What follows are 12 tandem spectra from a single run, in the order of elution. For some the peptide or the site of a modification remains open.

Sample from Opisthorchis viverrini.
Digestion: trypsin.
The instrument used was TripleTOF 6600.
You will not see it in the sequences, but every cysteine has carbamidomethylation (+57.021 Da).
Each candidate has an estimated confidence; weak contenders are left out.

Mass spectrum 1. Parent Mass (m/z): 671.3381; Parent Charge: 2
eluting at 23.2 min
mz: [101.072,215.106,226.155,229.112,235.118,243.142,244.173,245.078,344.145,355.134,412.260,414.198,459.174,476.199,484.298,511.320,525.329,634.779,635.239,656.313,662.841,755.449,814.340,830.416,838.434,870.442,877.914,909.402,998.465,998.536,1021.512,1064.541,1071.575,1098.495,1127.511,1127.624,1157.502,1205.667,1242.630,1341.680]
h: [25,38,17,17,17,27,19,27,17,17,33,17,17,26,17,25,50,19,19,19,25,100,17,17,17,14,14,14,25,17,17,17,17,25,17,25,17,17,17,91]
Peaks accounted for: Q immonium = 101.072, b2 = 215.106, y2-H2O = 226.155, b3 = 344.145, b4 = 459.174, y5 = 511.320, y7 = 755.449, b7-NH3 = 814.340, y9 = 998.536, b10 = 1098.495, precursor = 1341.680
Ranking:
  VDEDQPFPAVPK: secure
Formula: C61H92N14O20
Precursor mass error: +0.3 ppm
Matched intensity: 40%
From protein: Beta-galactosidase (lacZ, P00722)
Residues whose order the peaks leave open: V1-D2, P6-F7, P8-V10, P11-K12

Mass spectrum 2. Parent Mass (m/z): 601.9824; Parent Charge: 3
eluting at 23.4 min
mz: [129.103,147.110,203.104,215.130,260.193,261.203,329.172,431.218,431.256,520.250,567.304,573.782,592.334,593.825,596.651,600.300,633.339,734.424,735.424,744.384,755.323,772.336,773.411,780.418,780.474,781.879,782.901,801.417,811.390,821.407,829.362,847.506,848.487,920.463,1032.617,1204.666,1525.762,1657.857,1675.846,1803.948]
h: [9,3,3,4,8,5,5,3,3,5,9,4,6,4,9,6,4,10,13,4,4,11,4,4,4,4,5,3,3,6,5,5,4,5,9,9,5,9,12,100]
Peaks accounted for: y1-H2O = 129.103, y1 = 147.110, y2 = 260.193, y11-H2O++ = 593.825, b5 = 600.300, y6 = 734.424, b7-NH3 = 755.323, b7 = 772.336, y14++ = 781.879, b8 = 829.362, y7 = 847.506, y9 = 1032.617, y11 = 1204.666, b15 = 1657.857, y15 = 1675.846, precursor = 1803.948
Ranking:
  KIDQDGDGKITLMELK: probable
Formula: C77H134N20O27S
Precursor mass error: -10.8 ppm
Matched intensity: 64%
From protein: EF hand (X801_07012, A0A1S8WS52)
Residues whose order the peaks leave open: D3-D5, G6-D7, T11-E14

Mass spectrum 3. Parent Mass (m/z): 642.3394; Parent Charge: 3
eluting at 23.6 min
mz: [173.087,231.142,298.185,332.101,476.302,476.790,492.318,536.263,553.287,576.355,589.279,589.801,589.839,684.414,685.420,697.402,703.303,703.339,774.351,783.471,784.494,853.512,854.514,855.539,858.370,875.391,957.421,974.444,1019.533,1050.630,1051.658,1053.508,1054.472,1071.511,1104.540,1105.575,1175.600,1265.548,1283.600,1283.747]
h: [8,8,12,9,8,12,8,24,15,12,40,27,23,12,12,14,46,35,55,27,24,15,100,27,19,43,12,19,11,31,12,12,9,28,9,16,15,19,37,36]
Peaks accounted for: y10++ = 536.263, b11++ = 576.355, y5 = 589.279, b6 = 684.414, b14++ = 697.402, y6 = 703.303, y7 = 774.351, b7 = 783.471, b8 = 854.514, y8-NH3 = 858.370, y8 = 875.391, y9-NH3 = 957.421, b10 = 1050.630, y10-H2O = 1053.508, y10-NH3 = 1054.472, y10 = 1071.511
Ranking:
  KPPTIFVAPVTANGDNQR: probable
Formula: C85H137N25O26
Precursor mass error: -10.5 ppm
Matched intensity: 54%
From protein: UBA domain-containing protein (T265_13348, A0A074ZQ66)
Residues whose order the peaks leave open: K1-F6, P9-V10, D15-R18

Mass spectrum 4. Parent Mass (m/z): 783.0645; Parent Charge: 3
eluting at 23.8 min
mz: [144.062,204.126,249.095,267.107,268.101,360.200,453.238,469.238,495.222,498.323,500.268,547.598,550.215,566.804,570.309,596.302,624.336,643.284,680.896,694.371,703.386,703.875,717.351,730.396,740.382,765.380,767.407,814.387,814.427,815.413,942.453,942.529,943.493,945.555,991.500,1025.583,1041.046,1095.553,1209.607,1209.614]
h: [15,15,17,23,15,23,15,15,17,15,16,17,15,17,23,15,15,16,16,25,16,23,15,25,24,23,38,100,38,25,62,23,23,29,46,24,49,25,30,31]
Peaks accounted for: b2-H2O = 249.095, b2 = 267.107, y3 = 360.200, b4 = 495.222, b10-H2O++ = 596.302, b12-H2O++ = 694.371, y6 = 717.351, b13++ = 767.407, y8 = 942.453, y17++ = 991.500, y18++ = 1041.046, b9 = 1095.553, b10 = 1209.607
Ranking:
  EHVESRPLFNPVQPDLEQGR: probable
Formula: C102H159N31O33
Precursor mass error: +0.0 ppm
Matched intensity: 38%
Residues whose order the peaks leave open: E1-H2, S5-F9, P11-V12, D15-E17, Q18-R20

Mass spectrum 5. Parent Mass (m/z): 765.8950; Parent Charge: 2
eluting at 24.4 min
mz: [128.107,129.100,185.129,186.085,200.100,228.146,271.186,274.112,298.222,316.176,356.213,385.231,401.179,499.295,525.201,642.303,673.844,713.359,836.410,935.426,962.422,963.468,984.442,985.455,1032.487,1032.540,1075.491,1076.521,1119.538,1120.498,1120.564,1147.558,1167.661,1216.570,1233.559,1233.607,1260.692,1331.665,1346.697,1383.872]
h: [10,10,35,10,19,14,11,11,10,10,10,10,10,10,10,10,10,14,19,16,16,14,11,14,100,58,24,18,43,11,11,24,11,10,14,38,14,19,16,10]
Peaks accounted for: b2 = 185.129, b5 = 499.295, y12++ = 673.844, y9 = 1032.487, y10 = 1119.538, y11-NH3 = 1216.570, y11 = 1233.559
Ranking:
  IALNSPVCTEIGEK: probable
Formula: C65H111N17O23S
Precursor mass error: -0.3 ppm
Matched intensity: 30%
Residues whose order the peaks leave open: I1-A2, P6-K14

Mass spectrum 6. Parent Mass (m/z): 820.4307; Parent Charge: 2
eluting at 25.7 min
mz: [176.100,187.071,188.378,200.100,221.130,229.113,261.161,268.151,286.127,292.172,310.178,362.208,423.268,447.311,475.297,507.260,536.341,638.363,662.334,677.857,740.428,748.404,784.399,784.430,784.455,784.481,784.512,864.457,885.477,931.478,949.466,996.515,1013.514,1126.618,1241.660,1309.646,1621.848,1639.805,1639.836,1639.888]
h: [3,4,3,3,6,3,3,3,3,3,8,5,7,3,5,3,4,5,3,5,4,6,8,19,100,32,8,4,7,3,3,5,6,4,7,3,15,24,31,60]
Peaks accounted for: b2 = 187.071, y8++ = 507.260, y11++ = 677.857, y6 = 748.404, y7 = 885.477, b9-H2O = 931.478, b9 = 949.466, y8-NH3 = 996.515, y8 = 1013.514, y9 = 1126.618, y10 = 1241.660, precursor = 1639.836
Ranking:
  GEVLDLQHGQQFLR: probable
Formula: C72H114N22O22
Precursor mass error: -0.6 ppm
Matched intensity: 19%
Residues whose order the peaks leave open: G1-E2, Q10-R14

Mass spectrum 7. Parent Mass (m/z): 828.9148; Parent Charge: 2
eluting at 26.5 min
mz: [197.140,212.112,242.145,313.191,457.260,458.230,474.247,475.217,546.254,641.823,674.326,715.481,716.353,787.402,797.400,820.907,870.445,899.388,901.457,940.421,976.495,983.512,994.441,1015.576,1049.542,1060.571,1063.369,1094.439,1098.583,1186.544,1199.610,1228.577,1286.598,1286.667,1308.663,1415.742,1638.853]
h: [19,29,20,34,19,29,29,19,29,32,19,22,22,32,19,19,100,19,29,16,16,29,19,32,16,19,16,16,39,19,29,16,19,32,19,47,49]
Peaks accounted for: b5 = 458.230, y5 = 475.217, y6 = 546.254, y9 = 870.445, y10 = 983.512, y12 = 1199.610
Ranking:
  EAGLSTDLPNLAADGGR: probable
Formula: C68H113N21O27
Precursor mass error: +2.2 ppm
Matched intensity: 24%
Residues whose order the peaks leave open: E1-S5, T6-D7, P9-L11, A13-R17

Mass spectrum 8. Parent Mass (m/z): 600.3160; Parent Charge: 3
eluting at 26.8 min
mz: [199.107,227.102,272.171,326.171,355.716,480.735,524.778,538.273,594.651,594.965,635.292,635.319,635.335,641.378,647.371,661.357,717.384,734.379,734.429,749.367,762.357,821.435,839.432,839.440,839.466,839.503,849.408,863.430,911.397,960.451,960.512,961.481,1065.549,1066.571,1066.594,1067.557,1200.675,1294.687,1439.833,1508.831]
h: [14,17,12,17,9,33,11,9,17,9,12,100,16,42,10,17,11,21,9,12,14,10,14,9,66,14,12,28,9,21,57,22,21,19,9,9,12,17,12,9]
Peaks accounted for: int(PEV) = 326.171, y8++ = 480.735, b9-NH3++ = 524.778, precursor-NH3+++ = 594.651, y5 = 635.319, y6 = 734.379, b7 = 839.466, y7 = 863.430, b9 = 1065.549
Ranking:
  ERLELPTPEVPEYAR: probable
Formula: C80H127N21O26
Precursor mass error: +0.0 ppm
Matched intensity: 40%
From protein: C2 domain-containing protein (T265_03596, A0A074ZR69)
Residues whose order the peaks leave open: E1-T7, P11-R15

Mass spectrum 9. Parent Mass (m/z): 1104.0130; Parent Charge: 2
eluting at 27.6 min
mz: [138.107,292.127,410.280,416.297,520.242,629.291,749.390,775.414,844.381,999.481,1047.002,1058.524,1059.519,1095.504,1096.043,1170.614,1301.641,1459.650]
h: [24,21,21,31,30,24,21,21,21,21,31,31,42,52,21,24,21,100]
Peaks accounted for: int(SGF) = 292.127, y3 = 416.297, b5 = 520.242, y15++ = 844.381, y9 = 1058.524, precursor-NH3++ = 1095.504, y13 = 1459.650
Ranking:
  DLSGFIDGTENPADEDDRIK: uncertain

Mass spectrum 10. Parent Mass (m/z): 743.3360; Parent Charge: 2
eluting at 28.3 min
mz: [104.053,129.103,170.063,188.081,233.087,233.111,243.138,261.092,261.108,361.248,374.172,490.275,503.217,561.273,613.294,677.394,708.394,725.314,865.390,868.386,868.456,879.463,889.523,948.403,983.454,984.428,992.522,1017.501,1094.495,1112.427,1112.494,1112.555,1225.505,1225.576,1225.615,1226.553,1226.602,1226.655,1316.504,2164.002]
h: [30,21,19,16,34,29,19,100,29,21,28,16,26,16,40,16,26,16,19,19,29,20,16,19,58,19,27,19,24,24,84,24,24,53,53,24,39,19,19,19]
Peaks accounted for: M immonium = 104.053, y1-H2O = 129.103, b2 = 261.092, y3 = 361.248, b3 = 374.172, b4 = 503.217, y10++ = 613.294, y6 = 708.394, y8 = 983.454, y9-H2O = 1094.495, y9 = 1112.494, y10 = 1225.576
Ranking:
  MELEDCAFETLK: probable
Formula: C63H100N14O23S2
Precursor mass error: +3.2 ppm
Matched intensity: 44%
Residues whose order the peaks leave open: M1-E2, D5-C6, A7-E9, T10-K12

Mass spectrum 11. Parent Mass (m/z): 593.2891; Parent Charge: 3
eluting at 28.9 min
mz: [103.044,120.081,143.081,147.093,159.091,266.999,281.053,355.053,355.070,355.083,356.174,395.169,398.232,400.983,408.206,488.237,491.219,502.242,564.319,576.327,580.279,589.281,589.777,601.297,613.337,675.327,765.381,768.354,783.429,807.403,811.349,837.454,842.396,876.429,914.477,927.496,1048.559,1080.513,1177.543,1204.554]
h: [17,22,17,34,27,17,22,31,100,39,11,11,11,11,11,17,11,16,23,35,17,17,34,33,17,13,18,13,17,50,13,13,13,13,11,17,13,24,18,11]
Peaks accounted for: F immonium = 120.081, W immonium = 159.091, y7-H2O++ = 488.237, y4 = 564.319, y9-H2O++ = 580.279, y9++ = 589.281, b5 = 601.297, b7-NH3 = 768.354, y6 = 807.403, y8 = 1080.513, y9 = 1177.543
Ranking:
  RTDDIPSWDQEFLR: probable
Formula: C78H116N22O26
Precursor mass error: +1.3 ppm
Matched intensity: 30%
From protein: S-phase kinase-associated protein 1 (T265_05109, A0A075AFP6)
Residues whose order the peaks leave open: R1-I5, S7-W8, D9-Q10, E11-R14

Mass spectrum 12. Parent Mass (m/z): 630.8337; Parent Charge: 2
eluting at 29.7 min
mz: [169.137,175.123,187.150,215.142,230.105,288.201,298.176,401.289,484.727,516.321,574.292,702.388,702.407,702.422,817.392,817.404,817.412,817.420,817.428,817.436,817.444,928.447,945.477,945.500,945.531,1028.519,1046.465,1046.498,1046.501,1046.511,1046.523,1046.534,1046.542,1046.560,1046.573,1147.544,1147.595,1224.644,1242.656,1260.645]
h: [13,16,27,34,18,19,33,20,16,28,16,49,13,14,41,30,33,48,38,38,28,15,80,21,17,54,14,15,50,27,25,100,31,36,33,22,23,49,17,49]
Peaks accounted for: b2 = 215.142, y2 = 288.201, b3-H2O = 298.176, y3 = 401.289, y4 = 516.321, y9++ = 574.292, y5 = 702.388, y6 = 817.420, y7-NH3 = 928.447, y7 = 945.477, y8-H2O = 1028.519, y8 = 1046.523, y9 = 1147.595
Ranking:
  LTTQDWDLLR: secure
Formula: C56H89N15O18
Precursor mass error: +1.5 ppm
Matched intensity: 36%
From protein: Palmitoyltransferase (T265_10024, A0A074Z3V2)
Residues whose order the peaks leave open: L9-R10